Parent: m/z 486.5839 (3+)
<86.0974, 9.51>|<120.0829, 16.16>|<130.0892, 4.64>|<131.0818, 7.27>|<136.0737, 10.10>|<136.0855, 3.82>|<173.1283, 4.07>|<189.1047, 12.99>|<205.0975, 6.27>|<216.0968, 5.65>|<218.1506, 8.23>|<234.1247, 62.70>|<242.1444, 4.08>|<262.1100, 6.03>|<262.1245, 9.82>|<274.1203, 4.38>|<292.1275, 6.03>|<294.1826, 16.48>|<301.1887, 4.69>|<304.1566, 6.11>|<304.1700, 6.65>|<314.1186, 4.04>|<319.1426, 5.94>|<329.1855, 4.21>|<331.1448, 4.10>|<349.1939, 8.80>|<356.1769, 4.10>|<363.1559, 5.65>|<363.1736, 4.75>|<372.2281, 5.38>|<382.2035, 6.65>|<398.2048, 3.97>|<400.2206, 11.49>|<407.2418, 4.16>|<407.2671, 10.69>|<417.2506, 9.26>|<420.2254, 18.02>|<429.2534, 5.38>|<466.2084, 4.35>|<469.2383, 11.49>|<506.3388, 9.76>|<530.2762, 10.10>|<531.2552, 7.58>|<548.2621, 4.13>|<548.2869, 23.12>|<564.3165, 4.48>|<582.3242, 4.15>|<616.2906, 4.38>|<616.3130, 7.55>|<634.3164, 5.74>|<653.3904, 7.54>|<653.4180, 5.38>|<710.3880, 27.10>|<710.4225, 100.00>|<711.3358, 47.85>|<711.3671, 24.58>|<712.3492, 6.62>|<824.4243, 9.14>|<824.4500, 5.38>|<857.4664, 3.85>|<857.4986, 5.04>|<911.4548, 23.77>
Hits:
1) SAGLAFSLYQAMAK, probability 99%
Modified residues: none
Formula: C66H104N16O19S
Monoisotopic mass: 1456.7384 Da
Matched intensity: 35%
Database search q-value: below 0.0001
Order taken from the database: S1-G3, A13-K14
Marked peaks:
  86.0974 imm. L/I
  120.0829 imm. F
  131.0818 a2
  136.0737 imm. Y
  216.0968 b3
  218.1506 y2
  274.1203 int AMA
  329.1855 b4
  331.1448 int QAM
  349.1939 y3
  356.1769 y6++
  382.2035 b5-H2O
  400.2206 b5
  420.2254 y4
  531.2552 y5-NH3
  548.2869 y5
  616.3130 b7-H2O
  634.3164 b7
  711.3358 y6
  824.4243 y7
  911.4548 y8

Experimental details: The specimen is from Homo sapiens. Experimental condition: strain: 201B7 induced pluripotent stem cell line (passage 32); material: cell lysate tryptic digest. Cleaved with trypsin. The mass spectrometer was TripleTOF 5600.